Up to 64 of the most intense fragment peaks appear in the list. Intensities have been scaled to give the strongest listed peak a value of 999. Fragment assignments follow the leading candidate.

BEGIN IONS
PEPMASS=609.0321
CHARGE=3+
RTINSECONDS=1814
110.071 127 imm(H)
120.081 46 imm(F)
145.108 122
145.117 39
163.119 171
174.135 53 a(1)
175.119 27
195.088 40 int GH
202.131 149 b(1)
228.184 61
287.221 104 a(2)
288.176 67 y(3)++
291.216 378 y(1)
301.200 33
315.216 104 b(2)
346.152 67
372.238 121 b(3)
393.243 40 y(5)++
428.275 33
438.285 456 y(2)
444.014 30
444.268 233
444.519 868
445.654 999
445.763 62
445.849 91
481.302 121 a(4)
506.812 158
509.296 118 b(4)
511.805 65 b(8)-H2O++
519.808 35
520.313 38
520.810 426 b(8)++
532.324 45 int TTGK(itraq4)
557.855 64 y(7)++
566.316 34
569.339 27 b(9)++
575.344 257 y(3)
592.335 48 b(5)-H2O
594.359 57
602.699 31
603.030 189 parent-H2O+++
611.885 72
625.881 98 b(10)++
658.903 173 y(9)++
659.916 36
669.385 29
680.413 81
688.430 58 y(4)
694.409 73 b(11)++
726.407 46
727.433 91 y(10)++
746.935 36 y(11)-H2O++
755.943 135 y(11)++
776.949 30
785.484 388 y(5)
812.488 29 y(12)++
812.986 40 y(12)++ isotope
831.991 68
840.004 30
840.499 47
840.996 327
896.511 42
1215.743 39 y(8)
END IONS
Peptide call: (itraq4)-GIGHTTGK(itraq4)PLHFK(itraq4) - near certain, 99%
Modifications: an iTRAQ 4-plex tag on the N-terminus, an iTRAQ 4-plex tag on K8 and an iTRAQ 4-plex tag on K13
Error: +0.5 ppm
Backbone bonds with an ion: 11 of 12
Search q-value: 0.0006
Precursor neutral mass: 1824.074 Da
Residues whose order the peaks leave open: G7-K8

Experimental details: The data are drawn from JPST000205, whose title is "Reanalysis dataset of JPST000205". Source organism: Homo sapiens. Recorded for this sample: strain: HCT116; material: cells; health: colorectal cancer; itraq mix: metastatic clone (116, 117) vs non-metastatic parent clone (114, 115). Enzyme: trypsin. Instrument | LTQ Orbitrap Velos.